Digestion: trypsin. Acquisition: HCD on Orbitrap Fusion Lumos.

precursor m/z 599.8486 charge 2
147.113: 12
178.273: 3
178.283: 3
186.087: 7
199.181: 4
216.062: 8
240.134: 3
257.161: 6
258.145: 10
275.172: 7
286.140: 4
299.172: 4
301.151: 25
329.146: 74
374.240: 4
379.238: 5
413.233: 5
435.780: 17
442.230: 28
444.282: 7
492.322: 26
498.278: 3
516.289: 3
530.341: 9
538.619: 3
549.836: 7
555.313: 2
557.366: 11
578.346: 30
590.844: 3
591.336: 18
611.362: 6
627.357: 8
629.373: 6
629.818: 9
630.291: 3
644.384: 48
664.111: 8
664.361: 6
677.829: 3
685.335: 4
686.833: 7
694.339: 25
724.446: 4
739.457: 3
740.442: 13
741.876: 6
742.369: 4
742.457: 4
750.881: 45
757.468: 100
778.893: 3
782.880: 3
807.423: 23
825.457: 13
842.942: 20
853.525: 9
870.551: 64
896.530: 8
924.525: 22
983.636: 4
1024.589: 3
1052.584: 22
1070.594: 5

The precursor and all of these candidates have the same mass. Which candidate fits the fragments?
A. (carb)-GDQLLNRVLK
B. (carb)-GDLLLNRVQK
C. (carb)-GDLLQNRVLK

Option B, (carb)-GDLLLNRVQK. How many b and y ions match? 6 for A, 20 for B and 12 for C.

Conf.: 90%
Annotation:
147.113 → y1
275.172 → y2
374.240 → y3
530.341 → y4
644.384 → y5
757.468 → y6
379.238 → y6 2+
870.551 → y7
435.780 → y7 2+
983.636 → y8
492.322 → y8 2+
549.836 → y9 2+
216.062 → b2
329.146 → b3
442.230 → b4
555.313 → b5
825.457 → b7
413.233 → b7 2+
924.525 → b8
1052.584 → b9
257.161 → y2-H2O
258.145 → y2-NH3
627.357 → y5-NH3
740.442 → y6-NH3
853.525 → y7-NH3
301.151 → a3
896.530 → a8
1024.589 → a9
590.844 → precursor-H2O 2+
591.336 → precursor-NH3 2+
498.278 → int(NRVQ)